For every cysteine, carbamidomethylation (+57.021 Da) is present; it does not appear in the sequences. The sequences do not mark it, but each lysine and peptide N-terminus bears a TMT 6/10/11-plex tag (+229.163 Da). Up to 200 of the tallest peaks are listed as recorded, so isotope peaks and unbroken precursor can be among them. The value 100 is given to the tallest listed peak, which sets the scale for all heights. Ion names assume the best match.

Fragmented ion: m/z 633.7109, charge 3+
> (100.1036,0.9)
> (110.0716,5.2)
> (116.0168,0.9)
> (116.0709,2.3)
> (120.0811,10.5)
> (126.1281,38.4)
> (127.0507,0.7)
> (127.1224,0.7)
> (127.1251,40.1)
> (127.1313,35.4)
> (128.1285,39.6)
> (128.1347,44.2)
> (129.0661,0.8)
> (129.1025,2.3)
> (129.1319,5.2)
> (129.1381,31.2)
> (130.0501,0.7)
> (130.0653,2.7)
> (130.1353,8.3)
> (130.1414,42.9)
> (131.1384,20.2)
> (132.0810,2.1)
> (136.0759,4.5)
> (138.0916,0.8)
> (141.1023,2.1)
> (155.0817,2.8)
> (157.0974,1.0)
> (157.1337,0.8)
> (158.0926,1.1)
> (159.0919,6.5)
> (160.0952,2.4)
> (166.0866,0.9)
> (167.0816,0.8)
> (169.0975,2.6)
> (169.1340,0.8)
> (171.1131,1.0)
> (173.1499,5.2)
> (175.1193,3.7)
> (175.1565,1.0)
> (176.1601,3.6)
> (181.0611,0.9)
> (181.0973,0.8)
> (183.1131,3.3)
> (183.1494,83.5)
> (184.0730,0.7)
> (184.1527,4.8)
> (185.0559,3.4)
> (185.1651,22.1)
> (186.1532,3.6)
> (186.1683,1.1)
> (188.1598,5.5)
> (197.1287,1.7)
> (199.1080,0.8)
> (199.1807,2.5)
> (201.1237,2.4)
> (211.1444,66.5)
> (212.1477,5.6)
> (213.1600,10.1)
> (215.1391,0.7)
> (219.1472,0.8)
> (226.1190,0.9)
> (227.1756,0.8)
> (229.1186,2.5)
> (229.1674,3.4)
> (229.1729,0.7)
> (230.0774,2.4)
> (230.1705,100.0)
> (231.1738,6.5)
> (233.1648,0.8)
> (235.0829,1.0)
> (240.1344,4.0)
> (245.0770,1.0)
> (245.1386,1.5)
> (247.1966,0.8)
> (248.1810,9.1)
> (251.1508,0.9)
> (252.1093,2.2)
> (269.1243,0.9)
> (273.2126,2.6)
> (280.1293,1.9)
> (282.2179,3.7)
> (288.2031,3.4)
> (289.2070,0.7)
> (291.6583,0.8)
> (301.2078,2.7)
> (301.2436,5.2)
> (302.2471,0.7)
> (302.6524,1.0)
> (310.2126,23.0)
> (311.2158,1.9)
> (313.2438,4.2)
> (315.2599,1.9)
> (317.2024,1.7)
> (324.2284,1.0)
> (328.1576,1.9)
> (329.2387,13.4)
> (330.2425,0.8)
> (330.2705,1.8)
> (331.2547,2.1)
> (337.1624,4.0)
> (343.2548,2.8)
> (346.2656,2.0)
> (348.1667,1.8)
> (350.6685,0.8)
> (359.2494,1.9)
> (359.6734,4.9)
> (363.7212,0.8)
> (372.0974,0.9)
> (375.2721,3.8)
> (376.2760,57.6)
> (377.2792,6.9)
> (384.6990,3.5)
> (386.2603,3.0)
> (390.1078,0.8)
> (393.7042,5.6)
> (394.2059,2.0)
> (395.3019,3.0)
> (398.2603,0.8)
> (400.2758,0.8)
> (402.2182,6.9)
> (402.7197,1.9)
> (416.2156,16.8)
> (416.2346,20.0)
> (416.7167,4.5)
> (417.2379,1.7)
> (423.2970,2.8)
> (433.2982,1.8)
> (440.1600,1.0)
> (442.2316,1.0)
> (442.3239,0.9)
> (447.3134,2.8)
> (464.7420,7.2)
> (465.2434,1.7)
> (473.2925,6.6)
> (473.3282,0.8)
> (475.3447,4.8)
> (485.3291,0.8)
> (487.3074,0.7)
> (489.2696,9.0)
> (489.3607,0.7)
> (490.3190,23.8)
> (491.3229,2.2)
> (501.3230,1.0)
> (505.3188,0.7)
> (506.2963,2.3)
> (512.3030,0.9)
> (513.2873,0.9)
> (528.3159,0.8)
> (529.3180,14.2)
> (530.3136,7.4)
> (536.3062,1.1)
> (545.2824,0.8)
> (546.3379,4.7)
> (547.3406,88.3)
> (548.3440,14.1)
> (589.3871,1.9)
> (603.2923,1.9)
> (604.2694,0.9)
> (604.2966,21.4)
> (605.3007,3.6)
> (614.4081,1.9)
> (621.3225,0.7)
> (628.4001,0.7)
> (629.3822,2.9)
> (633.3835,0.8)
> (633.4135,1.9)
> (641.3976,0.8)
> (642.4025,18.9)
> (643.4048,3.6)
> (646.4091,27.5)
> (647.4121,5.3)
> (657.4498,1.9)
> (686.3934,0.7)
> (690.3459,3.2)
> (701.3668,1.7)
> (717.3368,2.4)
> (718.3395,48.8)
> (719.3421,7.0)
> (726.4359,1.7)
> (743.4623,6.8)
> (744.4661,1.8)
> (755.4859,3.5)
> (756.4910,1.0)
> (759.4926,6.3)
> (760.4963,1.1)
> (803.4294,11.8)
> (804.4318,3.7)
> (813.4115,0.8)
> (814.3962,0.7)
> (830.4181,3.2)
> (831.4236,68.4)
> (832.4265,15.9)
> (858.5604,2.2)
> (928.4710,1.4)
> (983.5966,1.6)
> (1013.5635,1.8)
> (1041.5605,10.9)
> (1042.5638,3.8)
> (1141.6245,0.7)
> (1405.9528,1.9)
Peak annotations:
ion	m/z
reporter	126.1281
reporter	127.1224
reporter	127.1251
reporter	127.1313
reporter	128.1285
reporter	128.1347
reporter	129.1319
reporter	129.1381
reporter	130.1353
reporter	130.1414
reporter	131.1384
intact tag	230.1705
intact tag 13C	231.1738
a1	301.2436
a1 13C	302.2471
PIV internal	310.2126
PIV internal 13C	311.2158
IPI internal	324.2284
b1	329.2387
b1 13C	330.2425
y1-NH3	359.2494
y1	376.2760
y1 13C	377.2792
CDN internal	390.1078
IPIV internal	423.2970
y2-NH3	473.2925
b2	489.2696
y2	490.3190
y2 13C	491.3229
y3-NH3	530.3136
y3	547.3406
y3 13C	548.3440
b3	604.2966
b3 13C	605.3007
y4-H2O	628.4001
y4-NH3	629.3822
y4	646.4091
y4 13C	647.4121
a4	690.3459
b4	718.3395
b4 13C	719.3421
y5	759.4926
y5 13C	760.4963
a5	803.4294
a5 13C	804.4318
b5-H2O	813.4115
b5-NH3	814.3962
b5	831.4236
b5 13C	832.4265
y6	858.5604
b6	928.4710
a7	1013.5635
b7	1041.5605
b7 13C	1042.5638
Candidates:
1. VCDNIPIVLVGNK - firm
Modifications: only the fixed ones
Elemental formula: C79[13C]8H149N19[15N]2O23S
Theoretical neutral mass: 1898.1065 Da
Share of listed intensity explained: 62%
Bonds covered: 12 of 12
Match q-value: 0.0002
Measured neutral mass: 1898.111 Da
Residues the ladder does not order: none
Apparently also in the isolation window: ADILLLDEPTNHLDPGNVK (4+), giving b2 416.2346, y2 475.3447, b3 529.3180, y3 589.3871, b4 642.4025, y5 743.4623, b5 755.4859, b7 983.5966

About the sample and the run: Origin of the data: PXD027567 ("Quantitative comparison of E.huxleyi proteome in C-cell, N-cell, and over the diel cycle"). Source species: Emiliania huxleyi. Protease: trypsin. Measured on Q Exactive HF (HCD).